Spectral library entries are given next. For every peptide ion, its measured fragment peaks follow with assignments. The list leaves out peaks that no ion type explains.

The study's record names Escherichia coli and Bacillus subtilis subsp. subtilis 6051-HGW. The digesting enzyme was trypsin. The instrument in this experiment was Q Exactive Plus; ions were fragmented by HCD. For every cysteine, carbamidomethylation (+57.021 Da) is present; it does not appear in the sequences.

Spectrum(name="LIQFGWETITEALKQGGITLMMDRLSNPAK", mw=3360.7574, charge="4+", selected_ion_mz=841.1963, moz=[315.202, 333.155, 355.234, 758.742, 773.913, 796.441, 830.104, 866.449, 873.128, 930.498, 935.158, 954.166, 954.492, 984.528, 987.042, 1003.190, 1003.516, 1022.560, 1045.862, 1087.074, 1087.583, 1137.600, 1244.661, 1309.183], I=[29, 7, 56, 17, 9, 9, 11, 22, 10, 20, 23, 36, 87, 7, 13, 48, 100, 23, 19, 10, 24, 32, 24, 18], label=["y3", "internal-QFG", "b3", "y21 3+", "y14 2+", "y22 3+", "y23 3+", "y16 2+", "y24 3+", "y17 2+", "y25 3+", "y26 3+", "y26 3+ M+1", "b18-H2O 2+", "y18 2+", "y27 3+", "y27 3+ M+1", "y19 2+", "y28 3+", "y20 2+", "y20 2+ M+1", "y21 2+", "y23 2+", "y24 2+"])
Chance of being right: 99%

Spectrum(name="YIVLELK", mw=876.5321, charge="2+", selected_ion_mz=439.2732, moz=[72.082, 84.045, 84.081, 86.097, 102.055, 129.102, 130.087, 136.076, 147.113, 185.164, 213.160, 243.133, 249.160, 260.197, 277.155, 342.203, 371.226, 502.322, 601.392], I=[23, 3, 11, 53, 4, 13, 5, 100, 15, 4, 12, 3, 89, 18, 14, 20, 9, 13, 41], label=["imm V", "imm E-H2O", "imm K-NH3", "imm L/I", "imm E", "y1-H2O", "y1-NH3", "imm Y", "y1", "internal-IV-CO", "internal-IV", "internal-LE", "a2", "y2", "b2", "internal-VLE", "y3-H2O", "y4", "y5"])
Chance of being right: 95%

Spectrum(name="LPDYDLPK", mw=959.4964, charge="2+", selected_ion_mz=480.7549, moz=[70.066, 84.081, 86.097, 129.102, 130.087, 136.076, 147.113, 183.150, 185.092, 211.144, 213.088, 226.156, 244.165, 357.248, 394.126, 424.213, 491.176, 576.264, 604.260, 635.337, 750.362, 847.409], I=[61, 11, 76, 79, 3, 11, 16, 9, 4, 3, 10, 4, 21, 10, 2, 100, 16, 2, 7, 9, 10, 4], label=["imm P", "imm K-NH3", "imm L/I", "y1-H2O", "y1-NH3", "imm Y", "y1", "a2", "internal-PD-CO", "b2", "internal-PD", "y2-H2O", "y2", "y3", "internal-DYD", "y7 2+", "internal-PDYD", "a5", "b5", "y5", "y6", "y7"])
Chance of being right: 98%